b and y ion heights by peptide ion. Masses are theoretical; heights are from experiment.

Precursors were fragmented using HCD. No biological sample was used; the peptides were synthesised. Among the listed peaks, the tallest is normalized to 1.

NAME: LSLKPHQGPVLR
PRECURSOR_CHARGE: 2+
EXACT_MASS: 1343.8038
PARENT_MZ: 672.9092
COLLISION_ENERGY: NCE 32
"ProductMz","Height","assignment"
"175.1190","0.040","y1"
"201.1234","0.058","b2"
"288.2030","0.008","y2"
"314.2074","0.007","b3"
"403.7352","0.060","y7 2+"
"442.3024","0.014","b4"
"452.2616","0.121","y8 2+"
"484.3242","0.018","y4"
"516.3091","0.088","y9 2+"
"529.3113","0.002","b10 2+"
"539.3552","0.013","b5"
"541.3456","0.091","y5"
"572.8511","0.033","y10 2+"
"616.3671","0.047","y11 2+"
"669.4042","0.086","y6"
"676.4141","0.012","b6"
"804.4727","0.010","b7"
"806.4631","0.068","y7"
"861.4941","0.007","b8"
"903.5159","1.000","y8"
"1031.6108","0.038","y9"
"1057.6152","0.004","b10"
"1144.6949","0.013","y10"
"1170.6993","0.010","b11"
"1231.7269","0.004","y11"

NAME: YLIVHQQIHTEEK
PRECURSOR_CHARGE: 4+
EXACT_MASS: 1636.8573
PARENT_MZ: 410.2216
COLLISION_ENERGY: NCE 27
"ProductMz","Height","assignment"
"147.1128","0.096","y1"
"203.1026","0.005","y3 2+"
"276.1554","0.162","y2"
"277.1547","0.151","b2"
"322.1559","0.054","y5 2+"
"383.8597","0.464","y9 3+"
"390.2387","0.021","b3"
"405.1980","0.044","y3"
"416.8826","0.434","y10 3+"
"454.5772","0.753","y11 3+"
"454.9103","0.520","b11 3+"
"492.2719","0.634","y12 3+"
"506.2457","0.194","y4"
"506.7565","0.119","y8 2+"
"575.2860","1.000","y9 2+"
"624.8202","0.631","y10 2+"
"643.3046","0.146","y5"
"681.3622","0.119","y11 2+"
"681.8619","0.070","b11 2+"
"756.3887","0.045","y6"
"884.4472","0.067","y7"
"1012.5058","0.119","y8"

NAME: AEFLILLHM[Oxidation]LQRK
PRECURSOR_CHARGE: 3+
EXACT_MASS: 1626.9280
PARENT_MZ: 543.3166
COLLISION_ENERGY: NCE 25
"ProductMz","Height","assignment"
"147.1128","0.004","y1"
"201.0870","0.304","b2"
"303.2139","0.004","y2"
"346.1996","0.004","y5 2+"
"348.1554","0.105","b3"
"414.7291","0.028","y6 2+"
"431.2725","0.005","y3"
"461.2395","0.038","b4"
"471.2711","0.057","y7 2+"
"527.8131","0.166","y8 2+"
"544.3566","0.005","y4"
"574.3235","0.014","b5"
"584.3552","0.373","y9 2+"
"640.8972","0.302","y10 2+"
"687.4076","0.007","b6"
"691.3920","0.008","y5"
"714.4314","1.000","y11 2+"
"778.9527","0.066","y12 2+"
"800.4916","0.001","b7"
"828.4509","0.017","y6"
"941.5349","0.007","y7"
"1054.6190","0.006","y8"

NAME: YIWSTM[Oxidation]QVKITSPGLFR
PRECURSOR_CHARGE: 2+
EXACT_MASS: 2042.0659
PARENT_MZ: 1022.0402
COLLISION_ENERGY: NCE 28
"ProductMz","Height","assignment"
"175.1190","0.101","y1"
"277.1547","0.073","b2"
"463.2340","0.073","b3"
"550.2660","0.052","b4"
"589.3456","0.400","y5"
"676.3777","0.446","y6"
"747.4109","0.100","y13 2+"
"777.4254","0.762","y7"
"790.9269","0.306","y14 2+"
"883.9666","1.000","y15 2+"
"890.5094","0.488","y8"
"926.4077","0.174","b7"
"1018.6044","0.819","y9"
"1025.4761","0.280","b8"
"1117.6729","0.259","y10"
"1245.7313","0.170","y11"
"1266.6552","0.182","b10"

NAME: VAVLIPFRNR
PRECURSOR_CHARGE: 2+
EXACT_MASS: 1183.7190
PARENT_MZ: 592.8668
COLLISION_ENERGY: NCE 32
"ProductMz","Height","assignment"
"171.1128","0.409","b2"
"175.1190","0.228","y1"
"270.1812","0.910","b3"
"289.1619","0.070","y2"
"345.1957","0.307","y5 2+"
"383.2653","0.568","b4"
"401.7378","0.140","y6 2+"
"458.2798","0.152","y7 2+"
"496.3493","0.053","b5"
"507.8140","0.248","y8 2+"
"543.3326","0.195","y9 2+"
"689.3842","1.000","y5"
"802.4683","0.213","y6"
"915.5523","0.175","y7"
"1010.6146","0.103","b9"
"1014.6207","0.056","y8"
"1085.6578","0.020","y9"

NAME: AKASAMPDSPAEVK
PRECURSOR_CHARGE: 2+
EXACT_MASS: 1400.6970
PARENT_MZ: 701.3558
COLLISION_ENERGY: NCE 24
"ProductMz","Height","assignment"
"147.1128","0.088","y1"
"200.1394","0.302","b2"
"246.1812","0.142","y2"
"271.1765","0.082","b3"
"358.2085","0.094","b4"
"421.7163","0.014","y8 2+"
"429.2456","0.135","b5"
"543.3137","0.044","y5"
"560.2861","0.510","b6"
"578.7688","0.022","b12 2+"
"630.3457","0.162","y6"
"657.3389","0.037","b7"
"665.8372","0.106","y13 2+"
"745.3727","0.016","y7"
"772.3658","0.081","b8"
"842.4254","1.000","y8"
"859.3978","0.020","b9"
"973.4659","0.354","y9"
"1044.5031","0.167","y10"
"1131.5350","0.258","y11"
"1156.5303","0.149","b12"
"1202.5721","0.420","y12"
"1255.5988","0.069","b13"

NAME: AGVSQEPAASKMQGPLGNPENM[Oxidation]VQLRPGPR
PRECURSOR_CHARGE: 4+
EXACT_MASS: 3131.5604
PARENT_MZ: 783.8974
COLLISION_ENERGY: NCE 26
"ProductMz","Height","assignment"
"129.0659","0.009","b2"
"175.1190","0.002","y1"
"228.1343","0.069","b3"
"272.1717","0.003","y2"
"315.1663","0.064","b4"
"412.2485","0.003","y7 2+"
"443.2249","0.047","b5"
"461.7827","0.003","y8 2+"
"470.5821","0.014","y12 3+"
"513.7643","0.003","b11 2+"
"572.2675","0.131","b6"
"579.2846","0.003","b12 2+"
"592.3218","0.014","y10 2+"
"597.6492","0.036","y16 3+"
"616.6564","0.022","y17 3+"
"643.3139","0.012","b13 2+"
"656.8431","0.004","y11 2+"
"659.3425","0.007","y18 3+"
"669.3203","0.005","b7"
"671.8246","0.004","b14 2+"
"703.0227","0.005","y19 3+"
"705.3695","0.075","y12 2+"
"720.3510","0.003","b15 2+"
"740.3574","0.009","b8"
"745.7210","0.018","y20 3+"
"762.3910","0.029","y13 2+"
"774.7317","0.044","y21 3+"
"790.9017","0.066","y14 2+"
"798.4107","0.043","y22 3+"
"805.4037","0.004","b17 2+"
"811.3945","0.011","b9"
"822.0898","0.035","y23 3+"
"847.4438","0.013","y15 2+"
"854.4407","1.000","y24 3+"
"862.4252","0.006","b18 2+"
"895.9702","0.067","y16 2+"
"897.4549","0.177","y25 3+"
"924.4809","0.115","y17 2+"
"935.4655","0.025","b27 3+"
"940.1411","0.054","y26 3+"
"969.1517","0.136","y27 3+"
"988.5102","0.046","y18 2+"
"1054.0304","0.046","y19 2+"
"1118.0779","0.008","y20 2+"
"1157.5619","0.006","b12"
"1161.5939","0.012","y21 2+"
"1197.1124","0.004","y22 2+"
"1281.1573","0.009","y24 2+"
"1285.6205","0.005","b13"
"1342.6420","0.004","b14"

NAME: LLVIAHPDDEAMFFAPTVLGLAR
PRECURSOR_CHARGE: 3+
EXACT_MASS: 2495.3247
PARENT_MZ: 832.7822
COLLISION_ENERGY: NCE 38
"ProductMz","Height","assignment"
"175.1190","0.147","y1"
"227.1754","0.118","b2"
"246.1561","0.038","y2"
"326.2438","0.051","b3"
"359.2401","0.015","y3"
"413.7609","0.096","y8 2+"
"416.2616","0.196","y4"
"439.3279","0.021","b4"
"510.3650","0.060","b5"
"529.3456","0.181","y5"
"552.2902","0.039","b10 2+"
"587.8088","0.023","b11 2+"
"628.4141","0.138","y6"
"647.4239","0.161","b6"
"729.4617","0.154","y7"
"826.5145","1.000","y8"
"897.5516","0.313","y9"
"974.5306","0.048","b9"
"1044.6200","0.225","y10"
"1103.5731","0.099","b10"
"1174.6102","0.335","b11"
"1191.6885","0.077","y11"
"1305.6508","0.268","b12"
"1452.7191","0.086","b13"